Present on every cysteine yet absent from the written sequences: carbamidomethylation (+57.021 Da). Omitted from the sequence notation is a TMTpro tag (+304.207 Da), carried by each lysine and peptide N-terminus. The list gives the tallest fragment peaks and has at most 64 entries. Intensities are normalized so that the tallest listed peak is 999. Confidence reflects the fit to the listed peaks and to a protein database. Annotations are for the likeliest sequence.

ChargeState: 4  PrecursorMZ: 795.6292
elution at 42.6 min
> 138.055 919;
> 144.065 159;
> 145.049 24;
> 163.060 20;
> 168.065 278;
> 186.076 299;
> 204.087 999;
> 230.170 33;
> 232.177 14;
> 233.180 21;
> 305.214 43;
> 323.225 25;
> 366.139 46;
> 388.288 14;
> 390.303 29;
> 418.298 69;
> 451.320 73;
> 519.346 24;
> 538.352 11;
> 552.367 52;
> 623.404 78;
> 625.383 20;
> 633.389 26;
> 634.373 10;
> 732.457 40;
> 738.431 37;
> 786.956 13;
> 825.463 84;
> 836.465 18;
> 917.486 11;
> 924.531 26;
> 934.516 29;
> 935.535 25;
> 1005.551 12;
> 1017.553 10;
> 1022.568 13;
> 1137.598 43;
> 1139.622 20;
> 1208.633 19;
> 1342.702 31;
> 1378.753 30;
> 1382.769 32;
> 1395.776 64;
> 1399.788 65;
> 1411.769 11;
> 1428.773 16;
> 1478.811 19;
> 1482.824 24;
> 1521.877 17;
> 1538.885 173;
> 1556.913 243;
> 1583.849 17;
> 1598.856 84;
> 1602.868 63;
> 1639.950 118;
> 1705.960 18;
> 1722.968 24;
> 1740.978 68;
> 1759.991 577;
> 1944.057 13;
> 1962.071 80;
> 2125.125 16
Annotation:
- oxonium HexNAc fragment, 138.055
- oxonium HexNAc fragment, 144.065
- oxonium HexNAc-2H2O, 168.065
- oxonium HexNAc-H2O, 186.076
- oxonium HexNAc, 204.087
- tag ion, 305.214
- oxonium HexHexNAc, 366.139
- a1, 390.303
- b1, 418.298
- y1, 451.320
- b2, 519.346
- y2, 552.367
- y3, 623.404
- b3, 633.389
- b4, 732.457
- y4, 738.431
- y5, 825.463
- b6-NH3, 917.486
- y6, 924.531
- b6, 934.516
- b7, 1005.551
- y8, 1139.622
- Y0, 1556.913
- Y1, 1759.991
- Y3, 2125.125
Candidates, best first:
1. ITN(+1622.58)VSDATK, 0.90
Modifications: an N-glycan of composition HexNAc4Hex5 on N3
Calculated monoisotopic mass: 3178.4883 Da
Error: -0.2 ppm
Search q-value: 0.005
Order taken from the database: none

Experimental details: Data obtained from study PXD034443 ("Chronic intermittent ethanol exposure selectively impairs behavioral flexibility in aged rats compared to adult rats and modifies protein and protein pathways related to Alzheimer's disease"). This sample is of Rattus norvegicus origin. Sample details: material: hippocampus; time: aged (70 weeks old at start); tmt mix: ethanol gavage and water gavage rats; fraction: 1. For digestion, trypsin was used. Mass spectrometer: Q Exactive HF.